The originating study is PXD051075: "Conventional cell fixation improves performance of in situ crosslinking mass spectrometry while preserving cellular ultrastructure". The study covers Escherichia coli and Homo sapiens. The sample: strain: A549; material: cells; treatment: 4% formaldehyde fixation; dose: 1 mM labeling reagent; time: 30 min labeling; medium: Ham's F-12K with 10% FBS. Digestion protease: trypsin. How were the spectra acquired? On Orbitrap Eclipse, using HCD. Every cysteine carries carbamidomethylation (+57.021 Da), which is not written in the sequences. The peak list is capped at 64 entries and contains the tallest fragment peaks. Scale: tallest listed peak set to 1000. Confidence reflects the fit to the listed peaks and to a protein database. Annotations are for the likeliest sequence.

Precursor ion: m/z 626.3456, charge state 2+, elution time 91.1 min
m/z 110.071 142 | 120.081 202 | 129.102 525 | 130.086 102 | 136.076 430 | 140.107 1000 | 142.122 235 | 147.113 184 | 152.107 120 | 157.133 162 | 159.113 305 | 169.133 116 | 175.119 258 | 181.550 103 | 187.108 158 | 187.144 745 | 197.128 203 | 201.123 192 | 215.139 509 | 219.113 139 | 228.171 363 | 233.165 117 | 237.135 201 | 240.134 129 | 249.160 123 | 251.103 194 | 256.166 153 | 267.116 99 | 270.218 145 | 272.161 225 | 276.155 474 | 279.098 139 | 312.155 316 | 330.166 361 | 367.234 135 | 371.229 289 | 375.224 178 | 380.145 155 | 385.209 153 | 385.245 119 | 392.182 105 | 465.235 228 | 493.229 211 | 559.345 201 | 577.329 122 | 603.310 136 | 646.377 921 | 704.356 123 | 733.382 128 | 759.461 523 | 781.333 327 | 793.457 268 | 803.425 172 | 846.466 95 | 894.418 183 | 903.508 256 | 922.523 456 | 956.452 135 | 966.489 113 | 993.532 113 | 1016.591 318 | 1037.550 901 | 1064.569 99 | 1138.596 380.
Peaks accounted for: 646.38 is y5, 1037.55 is y8, 187.14 is a2, 759.46 is y6, 215.14 is b2, 276.16 is y2, 922.52 is y7, 136.08 is imm. Y, 1138.60 is y9, 228.17 is internal-VK, 330.17 is b3, 312.16 is b3-H2O, 371.23 is y6-H2O²⁺, 465.24 is a4, 272.16 is internal-SK(+56.03), 493.23 is b4, 197.13 is b2-H2O, 559.35 is y4, 251.10 is internal-DY-CO, 201.12 is internal-IS, 375.22 is y3, 380.15 is internal-TDY, 279.10 is internal-DY, 367.23 is internal-ISK(+56.03)-H2O, 385.25 is internal-ISK(+56.03), 392.18 is internal-DYI
Top candidate: LTDYISK(+56.03)VKE [90%]
Precursor mass error: +0.7 ppm; Share of listed intensity explained: 55%; Bond coverage: 8 of 9; Source protein: PRA1 family protein 3 (ARL6IP5, O75915); Protein positions: 179-188; Taxon: Homo sapiens; Order not fixed by the main ion series: K9-E10